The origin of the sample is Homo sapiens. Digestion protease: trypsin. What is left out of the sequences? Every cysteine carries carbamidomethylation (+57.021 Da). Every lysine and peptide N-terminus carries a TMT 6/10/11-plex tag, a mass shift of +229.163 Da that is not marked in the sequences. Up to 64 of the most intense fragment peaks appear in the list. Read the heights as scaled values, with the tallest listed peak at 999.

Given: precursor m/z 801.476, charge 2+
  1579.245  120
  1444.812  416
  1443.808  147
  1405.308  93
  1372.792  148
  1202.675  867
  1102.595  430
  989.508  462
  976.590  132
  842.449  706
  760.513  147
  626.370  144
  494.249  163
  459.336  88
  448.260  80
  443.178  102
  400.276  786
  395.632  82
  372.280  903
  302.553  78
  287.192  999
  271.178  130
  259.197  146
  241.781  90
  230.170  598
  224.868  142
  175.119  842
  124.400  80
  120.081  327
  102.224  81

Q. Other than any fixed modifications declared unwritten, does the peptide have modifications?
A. Negative.

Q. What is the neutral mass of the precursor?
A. Result 1600.937 Da; calc: (m/z − 1.00728) × 2.

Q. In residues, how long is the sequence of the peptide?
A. A total of 12 residues.

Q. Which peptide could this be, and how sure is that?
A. GLPESEFLIVLR (0.99)

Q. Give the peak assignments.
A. 175.119 y1 | 760.513 y6 | 976.590 y8 | 1202.675 y10 | 287.192 b1 | 400.276 b2 | 626.370 b4 | 842.449 b6 | 989.508 b7 | 1102.595 b8 | 271.178 y2-NH3 | 259.197 a1 | 372.280 a2 | 443.178 internal-PESE | 120.081 Imm-F | 230.170 tag ion

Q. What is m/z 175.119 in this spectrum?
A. The ion y1 accounts for m/z 175.119: the last residue (R), charge 1+.

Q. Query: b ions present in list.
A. b1, b2, b4, b6, b7 and b8.

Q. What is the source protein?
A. Serine/threonine-protein kinase TBK1 (TBK1, Q9UHD2), residues 106 to 117.